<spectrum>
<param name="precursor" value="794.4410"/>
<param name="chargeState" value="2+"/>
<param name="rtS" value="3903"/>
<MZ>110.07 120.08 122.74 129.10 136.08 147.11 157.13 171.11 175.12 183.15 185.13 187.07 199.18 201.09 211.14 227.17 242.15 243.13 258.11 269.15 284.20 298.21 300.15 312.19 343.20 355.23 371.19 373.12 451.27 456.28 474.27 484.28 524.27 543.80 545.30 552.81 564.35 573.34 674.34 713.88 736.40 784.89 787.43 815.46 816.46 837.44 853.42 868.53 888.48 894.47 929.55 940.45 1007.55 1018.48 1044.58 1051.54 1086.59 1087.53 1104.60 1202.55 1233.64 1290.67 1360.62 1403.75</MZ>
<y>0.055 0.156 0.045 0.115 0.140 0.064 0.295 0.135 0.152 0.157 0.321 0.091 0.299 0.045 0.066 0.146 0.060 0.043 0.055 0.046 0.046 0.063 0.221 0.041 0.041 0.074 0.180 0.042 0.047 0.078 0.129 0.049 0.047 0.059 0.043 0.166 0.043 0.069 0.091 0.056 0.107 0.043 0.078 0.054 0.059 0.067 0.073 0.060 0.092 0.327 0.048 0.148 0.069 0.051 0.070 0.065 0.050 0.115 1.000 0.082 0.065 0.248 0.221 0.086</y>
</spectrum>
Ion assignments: y10 at 1104.60; y8 at 894.47; b2 at 185.13; internal-IL-CO at 199.18; a2 at 157.13; y12 at 1290.67; internal-LGE at 300.15; y10 2+ at 552.81; internal-PI-CO at 183.15; internal-IL at 227.17; Imm-Y at 136.08; internal-LG at 171.11; y4 at 474.27; y6 at 736.40; internal-GE at 187.07; y13 at 1403.75; a5 at 456.28; b4 at 355.23; y5 at 573.34; y9 at 1007.55; y7 at 837.44; internal-PI at 211.14; y11 at 1233.64; b3 at 298.21; y10-H2O 2+ at 543.80; y10-H2O at 1086.59; b5 at 484.28; internal-ILG at 284.20; y2-H2O at 243.13
Proposed sequence: AILGEPIGTYVGRLE
P(correct): 0.99
Mods: none
Chemical formula: C72H118N18O22
Calculated mass: 1586.8668 Da
Intensity explained: 63%
Backbone bonds with an ion: 10 of 14
Precursor neutral mass: 1586.867 Da
Residues whose order the peaks leave open: A1-I2, G12-E15

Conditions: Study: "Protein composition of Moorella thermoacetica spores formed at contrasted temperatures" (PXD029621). The biological material was derived from Moorella thermoacetica ATCC 39073. Experimental condition: strain: ATCC 39073; material: spores; treatment: sporulation at 55 °C; medium: meat liver agar; extract: total spore protein extract. Protein cleavage by trypsin. Data were collected with HCD fragmentation on Exactive Plus.